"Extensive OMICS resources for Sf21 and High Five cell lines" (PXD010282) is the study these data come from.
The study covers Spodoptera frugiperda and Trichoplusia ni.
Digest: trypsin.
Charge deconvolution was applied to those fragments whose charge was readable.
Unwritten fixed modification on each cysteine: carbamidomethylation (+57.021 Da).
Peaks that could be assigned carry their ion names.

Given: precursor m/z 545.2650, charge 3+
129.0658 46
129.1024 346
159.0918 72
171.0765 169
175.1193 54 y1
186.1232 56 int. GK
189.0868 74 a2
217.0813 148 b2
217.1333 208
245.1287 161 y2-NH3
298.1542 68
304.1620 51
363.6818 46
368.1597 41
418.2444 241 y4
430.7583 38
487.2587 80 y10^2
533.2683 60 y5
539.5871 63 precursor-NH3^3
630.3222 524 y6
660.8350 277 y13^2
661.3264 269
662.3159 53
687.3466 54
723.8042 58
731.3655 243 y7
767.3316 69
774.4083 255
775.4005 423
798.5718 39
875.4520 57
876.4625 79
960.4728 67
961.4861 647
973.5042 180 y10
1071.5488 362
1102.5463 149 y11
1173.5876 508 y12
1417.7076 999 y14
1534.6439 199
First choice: TDPFAEGGKTPDVGSR
ID confidence: high, 99%
PTMs: none; Formula: C69H108N20O26; Theoretical neutral mass: 1632.7744 Da; Mass error: -0.7 ppm; Order taken from the database: T1-D2, G7-K9, V13-S15